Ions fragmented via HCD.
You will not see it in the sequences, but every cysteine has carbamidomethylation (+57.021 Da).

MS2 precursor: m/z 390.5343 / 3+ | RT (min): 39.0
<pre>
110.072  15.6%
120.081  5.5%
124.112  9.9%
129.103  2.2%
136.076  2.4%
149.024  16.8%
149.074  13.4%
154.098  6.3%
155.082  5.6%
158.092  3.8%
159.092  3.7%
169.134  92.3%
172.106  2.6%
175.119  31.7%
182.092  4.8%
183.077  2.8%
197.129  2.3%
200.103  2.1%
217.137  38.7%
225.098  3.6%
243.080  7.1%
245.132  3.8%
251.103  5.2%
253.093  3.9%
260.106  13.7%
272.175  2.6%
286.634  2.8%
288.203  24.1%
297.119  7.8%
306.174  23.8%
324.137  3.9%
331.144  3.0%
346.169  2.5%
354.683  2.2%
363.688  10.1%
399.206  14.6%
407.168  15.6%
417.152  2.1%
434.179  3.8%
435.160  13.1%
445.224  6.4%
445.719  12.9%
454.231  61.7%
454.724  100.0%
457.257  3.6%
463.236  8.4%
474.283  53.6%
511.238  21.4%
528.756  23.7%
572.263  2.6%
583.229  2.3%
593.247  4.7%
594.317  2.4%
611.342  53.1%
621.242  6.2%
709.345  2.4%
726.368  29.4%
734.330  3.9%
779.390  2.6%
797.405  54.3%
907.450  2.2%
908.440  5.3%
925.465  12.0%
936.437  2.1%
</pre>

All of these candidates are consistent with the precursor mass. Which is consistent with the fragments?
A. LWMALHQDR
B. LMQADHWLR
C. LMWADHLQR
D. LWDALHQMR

B, namely LMQADHWLR. Totals of matched b and y ions: 2 for A, 13 for B, 5 for C and 2 for D.

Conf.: very strong, 99%
Annotation:
ion	m/z
H immonium	110.072
y1-NH3	158.092
W immonium	159.092
y1	175.119
internal-QA	200.103
a2	217.137
internal-DH-CO	225.098
b2	245.132
internal-DH	253.093
internal-MQ	260.106
y2	288.203
y4++	306.174
internal-MQA	331.144
y5-H2O++	354.683
y5++	363.688
y6++	399.206
y7-H2O++	454.231
y7-NH3++	454.724
y3-NH3	457.257
y7++	463.236
y3	474.283
y8++	528.756
y4-NH3	594.317
y4	611.342
y5-NH3	709.345
y5	726.368
y6-H2O	779.390
y6	797.405
y7-H2O	907.450
y7-NH3	908.440
y7	925.465